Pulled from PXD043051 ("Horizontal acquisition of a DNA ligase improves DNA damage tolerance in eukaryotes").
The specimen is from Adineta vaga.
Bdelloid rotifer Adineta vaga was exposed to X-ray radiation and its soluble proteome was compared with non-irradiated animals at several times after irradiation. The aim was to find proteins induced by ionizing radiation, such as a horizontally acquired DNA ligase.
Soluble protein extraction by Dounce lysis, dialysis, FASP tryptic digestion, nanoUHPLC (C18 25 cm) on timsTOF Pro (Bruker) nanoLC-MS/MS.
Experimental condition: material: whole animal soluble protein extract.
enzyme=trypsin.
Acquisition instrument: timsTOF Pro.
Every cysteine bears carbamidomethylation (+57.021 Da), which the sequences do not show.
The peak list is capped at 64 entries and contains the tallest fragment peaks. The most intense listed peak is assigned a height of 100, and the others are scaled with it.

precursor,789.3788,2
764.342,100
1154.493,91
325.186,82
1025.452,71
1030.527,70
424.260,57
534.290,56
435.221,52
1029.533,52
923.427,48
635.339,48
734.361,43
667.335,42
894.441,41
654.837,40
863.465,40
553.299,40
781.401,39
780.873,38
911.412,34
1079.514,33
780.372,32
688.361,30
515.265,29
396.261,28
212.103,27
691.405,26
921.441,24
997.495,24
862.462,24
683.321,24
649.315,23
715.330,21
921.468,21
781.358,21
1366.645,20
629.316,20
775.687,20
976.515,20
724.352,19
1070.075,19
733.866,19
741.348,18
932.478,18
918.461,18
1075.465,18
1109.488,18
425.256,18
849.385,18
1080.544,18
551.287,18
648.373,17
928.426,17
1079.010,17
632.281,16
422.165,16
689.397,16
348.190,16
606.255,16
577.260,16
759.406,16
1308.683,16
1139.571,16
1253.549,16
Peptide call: PNLVENFDDVSNSK
Est. probability: 0.99
Could also be: none close
Modified residues: none | Theoretical neutral mass: 1576.7369 Da | Precursor mass error: +3.9 ppm | Neutral mass: 1576.743 Da | Residues the ladder does not order: P1-N2, N12-K14
Annotation: 212.103 -> b2 | 325.186 -> b3 | 348.190 -> y3 | 396.261 -> a4 | 424.260 -> b4 | 435.221 -> y4 | 534.290 -> y5 | 553.299 -> b5 | 632.281 -> y6-NH3 | 649.315 -> y6 | 667.335 -> b6 | 764.342 -> y7 | 780.372 -> parent-H2O++ | 780.873 -> parent-NH3++ | 911.412 -> y8 | 1025.452 -> y9 | 1154.493 -> y10 | 1253.549 -> y11 | 1366.645 -> y12